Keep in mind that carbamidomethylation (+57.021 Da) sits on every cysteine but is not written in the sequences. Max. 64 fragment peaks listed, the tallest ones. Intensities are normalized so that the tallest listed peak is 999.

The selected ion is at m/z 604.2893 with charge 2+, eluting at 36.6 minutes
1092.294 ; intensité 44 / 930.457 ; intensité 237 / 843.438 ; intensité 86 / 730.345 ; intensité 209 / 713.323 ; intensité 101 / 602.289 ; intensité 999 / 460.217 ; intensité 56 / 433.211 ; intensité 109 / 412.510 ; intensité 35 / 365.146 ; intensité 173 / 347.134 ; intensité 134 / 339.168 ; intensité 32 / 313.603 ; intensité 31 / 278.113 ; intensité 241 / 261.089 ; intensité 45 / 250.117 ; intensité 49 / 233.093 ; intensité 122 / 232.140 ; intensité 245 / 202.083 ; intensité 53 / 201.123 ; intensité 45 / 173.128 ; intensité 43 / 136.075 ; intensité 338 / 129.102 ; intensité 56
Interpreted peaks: 232.14 y2 +GR; 602.29 y6; 730.35 y7 +Q; 843.44 y8 +L; 930.46 y9 +S; 278.11 b2 +YN; 365.15 b3 +S; 713.32 y7-NH3; 261.09 b2-NH3; 347.13 b3-H2O; 460.22 b4-H2O; 250.12 a2; 173.13 SL-CO internal; 201.12 SL internal; 202.08 NS internal; 136.08 imm. Y
Peptide candidates:
1. YNSLQPSADGR (confidence 0.99)
PTMs: none | Molecular formula: C50H78N16O19 | Monoisotopic mass: 1206.5629 Da | Precursor error: +0.9 ppm | Matched intensity: 88% | Bond coverage: 5 of 10 | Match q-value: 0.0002 | From protein: Fibronectin type-III domain-containing protein (RvY_05668-1, A0A1D1V1E8) | Residues: 329-339 | Species: Ramazzottius varieornatus | Stretches of unproven order: Y1-N2, P6-D9, G10-R11

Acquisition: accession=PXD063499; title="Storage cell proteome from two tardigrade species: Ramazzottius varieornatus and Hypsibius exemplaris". The study's record names Ramazzottius varieornatus and Hypsibius exemplaris. Storage cells from 100 starved adults per replicate isolated in HBSS, filtered (35 µm), processed with iST kit (lysis, trypsin digestion); nanoLC C18 120 min gradient, Orbitrap Exploris 480 with FAIMS (CV -45/-60), DDA HCD. Digestion of the proteins employed trypsin. Instrument used: Orbitrap Exploris 480. Fragmentation used: HCD.